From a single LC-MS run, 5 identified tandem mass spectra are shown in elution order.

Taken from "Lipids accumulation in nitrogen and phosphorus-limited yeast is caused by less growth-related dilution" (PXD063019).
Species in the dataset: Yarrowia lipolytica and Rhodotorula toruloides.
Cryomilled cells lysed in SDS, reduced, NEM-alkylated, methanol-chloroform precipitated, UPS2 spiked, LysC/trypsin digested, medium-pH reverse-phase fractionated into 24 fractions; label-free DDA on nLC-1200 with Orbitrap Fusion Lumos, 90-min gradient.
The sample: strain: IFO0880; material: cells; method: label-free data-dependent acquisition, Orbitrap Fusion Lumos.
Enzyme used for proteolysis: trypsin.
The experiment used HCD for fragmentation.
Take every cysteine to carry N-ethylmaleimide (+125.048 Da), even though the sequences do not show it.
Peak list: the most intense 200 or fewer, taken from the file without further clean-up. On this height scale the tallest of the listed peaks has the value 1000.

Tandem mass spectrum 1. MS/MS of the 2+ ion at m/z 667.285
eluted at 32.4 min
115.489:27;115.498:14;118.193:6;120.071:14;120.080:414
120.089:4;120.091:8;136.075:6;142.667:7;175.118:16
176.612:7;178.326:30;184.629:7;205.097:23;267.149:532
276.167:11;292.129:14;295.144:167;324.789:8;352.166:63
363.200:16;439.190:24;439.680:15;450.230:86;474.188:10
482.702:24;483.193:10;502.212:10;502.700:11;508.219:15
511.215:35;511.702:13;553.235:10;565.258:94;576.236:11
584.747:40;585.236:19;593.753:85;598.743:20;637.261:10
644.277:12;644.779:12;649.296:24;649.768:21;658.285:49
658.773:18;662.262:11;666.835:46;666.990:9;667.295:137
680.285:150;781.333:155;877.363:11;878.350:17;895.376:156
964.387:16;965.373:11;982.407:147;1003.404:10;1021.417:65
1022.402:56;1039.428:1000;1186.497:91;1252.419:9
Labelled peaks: 175.118 -> y1, 276.167 -> y2, 363.200 -> y3, 450.230 -> y4, 565.258 -> y5, 680.285 -> y6, 781.333 -> y7, 895.376 -> y8, 982.407 -> y9, 1039.428 -> y10, 1186.497 -> y11, 593.753 -> y11^2, 295.144 -> b2, 352.166 -> b3, 553.235 -> b5, 877.363 -> y8-18, 878.350 -> y8-17, 439.680 -> y8-17^2, 965.373 -> y9-17, 482.702 -> y9-18^2, 483.193 -> y9-17^2, 1021.417 -> y10-18, 1022.402 -> y10-17, 511.215 -> y10-18^2, 511.702 -> y10-17^2, 584.747 -> y11-18^2, 585.236 -> y11-17^2, 637.261 -> b6-17, 267.149 -> a2, 658.285 -> parent-18^2, 658.773 -> parent-17^2, 205.097 -> int. FG, 292.129 -> int. FGS, 120.080 -> imm F
Rank 1: FFGSNTDDSSTR
P(correct): 0.99

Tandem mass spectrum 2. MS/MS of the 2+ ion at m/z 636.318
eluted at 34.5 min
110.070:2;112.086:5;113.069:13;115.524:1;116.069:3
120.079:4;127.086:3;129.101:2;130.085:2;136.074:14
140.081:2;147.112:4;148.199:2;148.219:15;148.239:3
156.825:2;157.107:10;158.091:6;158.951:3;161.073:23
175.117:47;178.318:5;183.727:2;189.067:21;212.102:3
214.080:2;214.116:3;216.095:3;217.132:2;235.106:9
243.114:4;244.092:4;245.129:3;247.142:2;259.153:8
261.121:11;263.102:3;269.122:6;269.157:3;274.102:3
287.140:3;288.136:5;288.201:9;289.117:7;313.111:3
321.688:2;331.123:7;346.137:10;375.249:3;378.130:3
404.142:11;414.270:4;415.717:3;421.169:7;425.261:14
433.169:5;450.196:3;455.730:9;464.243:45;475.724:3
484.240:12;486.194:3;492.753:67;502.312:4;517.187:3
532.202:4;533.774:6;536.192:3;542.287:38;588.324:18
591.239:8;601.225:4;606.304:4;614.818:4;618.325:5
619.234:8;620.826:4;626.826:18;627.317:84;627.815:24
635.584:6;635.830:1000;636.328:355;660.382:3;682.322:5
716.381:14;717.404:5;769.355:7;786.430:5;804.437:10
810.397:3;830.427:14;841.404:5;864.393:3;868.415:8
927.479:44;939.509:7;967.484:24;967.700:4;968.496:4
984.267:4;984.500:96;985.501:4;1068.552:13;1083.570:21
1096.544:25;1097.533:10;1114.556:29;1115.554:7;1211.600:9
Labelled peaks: 175.117 -> y1, 288.201 -> y2, 425.261 -> y3, 588.324 -> y4, 716.381 -> y5, 830.427 -> y6, 415.717 -> y6^2, 927.479 -> y7, 464.243 -> y7^2, 984.500 -> y8, 492.753 -> y8^2, 1083.570 -> y9, 542.287 -> y9^2, 189.067 -> b2, 288.136 -> b3, 157.107 -> y1-18, 158.091 -> y1-17, 455.730 -> y7-17^2, 484.240 -> y8-17^2, 533.774 -> y9-17^2, 161.073 -> a2, 627.317 -> parent-18^2, 212.102 -> int. PN, 269.122 -> int. GPN, 110.070 -> imm H, 112.086 -> imm R-17, 136.074 -> imm Y, 627.815 -> parent-18^2 iso1, 985.501 -> y8 iso1
Rank 1: GMVGPNQYHIR
P(correct): 0.99

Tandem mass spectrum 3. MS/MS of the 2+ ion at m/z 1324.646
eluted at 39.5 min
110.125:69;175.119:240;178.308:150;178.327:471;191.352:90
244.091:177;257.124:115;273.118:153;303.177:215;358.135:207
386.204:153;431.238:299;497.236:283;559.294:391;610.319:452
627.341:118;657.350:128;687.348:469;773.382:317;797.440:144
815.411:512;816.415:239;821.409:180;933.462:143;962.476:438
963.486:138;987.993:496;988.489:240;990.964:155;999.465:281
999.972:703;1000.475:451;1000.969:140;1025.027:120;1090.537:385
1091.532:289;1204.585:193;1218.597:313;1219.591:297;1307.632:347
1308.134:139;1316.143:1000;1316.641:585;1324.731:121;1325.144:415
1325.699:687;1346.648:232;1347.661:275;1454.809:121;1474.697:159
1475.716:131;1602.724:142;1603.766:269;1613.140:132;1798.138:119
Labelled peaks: 175.119 -> y1, 303.177 -> y2, 431.238 -> y3, 559.294 -> y4, 687.348 -> y5, 815.411 -> y6, 962.476 -> y7, 1090.537 -> y8, 1218.597 -> y9, 1346.648 -> y10, 1474.697 -> y11, 386.204 -> b4, 627.341 -> b6, 497.236 -> b5-17, 610.319 -> b6-17, 773.382 -> b7-17, 1316.143 -> parent-17^2, 257.124 -> int. QQ, 273.118 -> int. SGQ, 816.415 -> y6 iso1, 963.486 -> y7 iso1, 1091.532 -> y8 iso1, 1219.591 -> y9 iso1, 1316.641 -> parent-17^2 iso1, 1347.661 -> y10 iso1
Rank 1: QLSGQLYQQQQQQQFQQQQQR
P(correct): 0.99

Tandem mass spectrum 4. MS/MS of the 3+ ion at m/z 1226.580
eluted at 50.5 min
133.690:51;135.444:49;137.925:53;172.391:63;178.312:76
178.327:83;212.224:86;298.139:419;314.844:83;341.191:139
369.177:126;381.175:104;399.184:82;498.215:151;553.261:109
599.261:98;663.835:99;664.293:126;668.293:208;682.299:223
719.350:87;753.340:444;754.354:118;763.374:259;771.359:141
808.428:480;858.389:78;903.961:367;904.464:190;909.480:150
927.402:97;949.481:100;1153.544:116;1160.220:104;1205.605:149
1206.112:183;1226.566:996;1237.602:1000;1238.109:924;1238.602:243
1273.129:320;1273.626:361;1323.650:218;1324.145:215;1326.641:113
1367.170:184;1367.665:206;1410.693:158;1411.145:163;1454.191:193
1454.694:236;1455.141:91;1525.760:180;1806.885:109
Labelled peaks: 341.191 -> y3, 808.428 -> y7, 909.480 -> y8, 1326.641 -> y12, 663.835 -> y12^2, 1525.760 -> y14, 763.374 -> y14^2, 1806.885 -> y17, 903.961 -> y17^2, 1153.544 -> y21^2, 1237.602 -> y23^2, 1273.129 -> y24^2, 1323.650 -> y25^2, 1367.170 -> y26^2, 1410.693 -> y27^2, 1454.191 -> y28^2, 298.139 -> b3, 369.177 -> b4, 498.215 -> b5, 599.261 -> b6, 771.359 -> b8, 858.389 -> b9, 719.350 -> y13-17^2, 754.354 -> y14-18^2, 1205.605 -> y23-64^2, 682.299 -> b7-18, 753.340 -> b8-18, 927.402 -> b10-18, 399.184 -> int. PAET, 904.464 -> y17^2 iso1, 1206.112 -> y23-64^2 iso1, 1238.109 -> y23^2 iso1, 1238.602 -> y23^2 iso2, 1273.626 -> y24^2 iso1, 1324.145 -> y25^2 iso1, 1367.665 -> y26^2 iso1, 1454.694 -> y28^2 iso1
Rank 1: (+42.01)-SAPAETTASSSTAPADQQQPAIAQAM(+15.99)QATPQELGHK
P(correct): 0.90

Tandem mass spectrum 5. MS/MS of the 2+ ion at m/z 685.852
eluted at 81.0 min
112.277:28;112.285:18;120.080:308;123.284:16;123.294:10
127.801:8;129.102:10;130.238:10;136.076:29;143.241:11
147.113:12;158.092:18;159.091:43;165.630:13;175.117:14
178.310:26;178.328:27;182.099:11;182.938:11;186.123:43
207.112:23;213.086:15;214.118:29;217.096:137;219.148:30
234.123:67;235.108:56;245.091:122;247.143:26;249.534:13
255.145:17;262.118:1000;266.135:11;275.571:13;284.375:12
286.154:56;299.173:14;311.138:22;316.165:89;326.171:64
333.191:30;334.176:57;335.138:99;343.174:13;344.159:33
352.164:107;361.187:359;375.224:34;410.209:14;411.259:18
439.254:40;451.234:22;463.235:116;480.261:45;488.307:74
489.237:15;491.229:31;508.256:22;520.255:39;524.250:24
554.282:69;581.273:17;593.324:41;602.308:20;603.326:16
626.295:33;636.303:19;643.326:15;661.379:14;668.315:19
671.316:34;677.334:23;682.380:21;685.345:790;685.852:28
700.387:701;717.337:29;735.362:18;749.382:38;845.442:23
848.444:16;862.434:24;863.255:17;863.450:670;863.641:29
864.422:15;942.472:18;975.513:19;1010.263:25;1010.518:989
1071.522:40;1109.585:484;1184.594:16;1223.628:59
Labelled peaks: 147.113 -> y1, 375.224 -> y3, 488.307 -> y4, 700.387 -> y6, 863.450 -> y7, 1010.518 -> y8, 1223.628 -> y10, 262.118 -> b2, 361.187 -> b3, 508.256 -> b4, 671.316 -> b5, 129.102 -> y1-18, 682.380 -> y6-18, 845.442 -> y7-18, 245.091 -> b2-17, 343.174 -> b3-18, 344.159 -> b3-17, 491.229 -> b4-17, 234.123 -> a2, 333.191 -> a3, 480.261 -> a4, 643.326 -> a5, 677.334 -> parent-17^2, 685.852 -> parent^2, 186.123 -> int. NV-28, 213.086 -> int. PD, 214.118 -> int. NV, 219.148 -> int. VF-28, 247.143 -> int. VF, 311.138 -> int. FY, 326.171 -> int. PDL, 410.209 -> int. VFY, 439.254 -> int. PDLI, 489.237 -> int. YPDL, 524.250 -> int. NVFY, 554.282 -> int. PDLID, 120.080 -> imm F, 136.076 -> imm Y
Rank 1: FNVFYPDLIDK
P(correct): 0.99